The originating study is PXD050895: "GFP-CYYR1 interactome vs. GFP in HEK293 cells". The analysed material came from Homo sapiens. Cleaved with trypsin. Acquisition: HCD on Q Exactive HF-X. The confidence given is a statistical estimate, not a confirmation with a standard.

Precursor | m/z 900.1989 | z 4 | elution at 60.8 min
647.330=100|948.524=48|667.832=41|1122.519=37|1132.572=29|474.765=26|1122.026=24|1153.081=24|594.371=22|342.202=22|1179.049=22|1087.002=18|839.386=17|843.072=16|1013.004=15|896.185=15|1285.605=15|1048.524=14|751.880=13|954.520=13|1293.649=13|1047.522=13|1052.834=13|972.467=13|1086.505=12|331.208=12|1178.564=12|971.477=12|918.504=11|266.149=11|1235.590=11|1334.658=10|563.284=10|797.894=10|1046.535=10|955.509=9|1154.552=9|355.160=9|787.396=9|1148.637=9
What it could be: {"RLEWLQQHGGEPAAGPYLSVDPAPPAEERDVGR": "probable, 90%"}
Modified residues: none
Error: -2.7 ppm
Intensity explained: 41%
Bond coverage: 8 of 32
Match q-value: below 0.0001
Protein: Deoxyhypusine hydroxylase (DOHH, Q9BU89)
Taxon: Homo sapiens
Precursor neutral mass: 3596.766 Da
Order taken from the database: R1-Q7, H8-E11, P12-A13, G15-L18, S19-D21, P22-A23, P24-D30, V31-R33
Marked peaks:
647.330=100 [y12^2]|948.524=48 [unassigned]|667.832=41 [b11^2]|1122.519=37 [unassigned]|1132.572=29 [y22^2]|474.765=26 [unassigned]|1122.026=24 [unassigned]|1153.081=24 [unassigned]|594.371=22 [unassigned]|342.202=22 [unassigned]|1179.049=22 [unassigned]|1087.002=18 [unassigned]|839.386=17 [unassigned]|843.072=16 [unassigned]|1013.004=15 [y19^2]|896.185=15 [unassigned]|1285.605=15 [unassigned]|1048.524=14 [y20^2]|751.880=13 [b13^2]|954.520=13 [b7]|1293.649=13 [y12]|1047.522=13 [unassigned]|1052.834=13 [unassigned]|972.467=13 [unassigned]|1086.505=12 [unassigned]|331.208=12 [y3]|1178.564=12 [unassigned]|971.477=12 [unassigned]|918.504=11 [unassigned]|266.149=11 [internal PAP]|1235.590=11 [unassigned]|1334.658=10 [b11]|563.284=10 [y10^2]|797.894=10 [y15^2]|1046.535=10 [unassigned]|955.509=9 [unassigned]|1154.552=9 [unassigned]|355.160=9 [internal GEPA]|787.396=9 [b14^2]|1148.637=9 [unassigned]